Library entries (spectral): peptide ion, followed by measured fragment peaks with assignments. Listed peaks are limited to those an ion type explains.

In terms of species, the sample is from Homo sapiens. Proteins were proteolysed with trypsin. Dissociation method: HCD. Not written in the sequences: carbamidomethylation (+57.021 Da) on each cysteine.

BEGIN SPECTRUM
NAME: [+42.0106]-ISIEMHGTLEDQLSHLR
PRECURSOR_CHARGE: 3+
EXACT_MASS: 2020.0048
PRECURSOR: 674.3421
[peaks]
101.07,33 <imm Q>
110.07,162 <imm H>
128.11,999 <a1>
175.12,105 <y1>
215.14,234 <a2>
225.12,311 <b2-H2O>
243.13,315 <b2>
269.11,43 <internal MH>
288.20,61 <y2>
313.19,40 <y5^2>
338.21,96 <b3-H2O>
368.22,38 <y6-H2O^2>
368.71,36 <y6-NH3^2>
377.22,34 <y6^2>
398.15,36 <internal EMH>
425.26,95 <y3>
434.73,41 <y7^2>
456.22,53 <b8^2>
485.26,87 <b4>
499.26,51 <y8^2>
512.29,398 <y4>
625.38,232 <y5>
668.34,74 <p-H2O^3>
668.67,108 <p-NH3^3>
694.85,80 <y12-NH3^2>
703.36,368 <y12^2>
736.41,67 <y6-NH3>
753.43,138 <y6>
768.88,245 <y13^2>
824.40,121 <y14-H2O^2>
833.40,297 <y14^2>
868.46,210 <y7>
889.95,459 <y15^2>
911.42,57 <b8>
924.46,103 <y16-H2O^2>
924.95,139 <y16-NH3^2>
933.46,549 <y16^2>
980.49,29 <y8-NH3>
997.50,168 <y8>
1110.58,77 <y9>
1211.64,63 <y10>
1268.66,248 <y11>
1396.63,55 <b12>
1405.72,60 <y12>
END SPECTRUM
Probability: 99%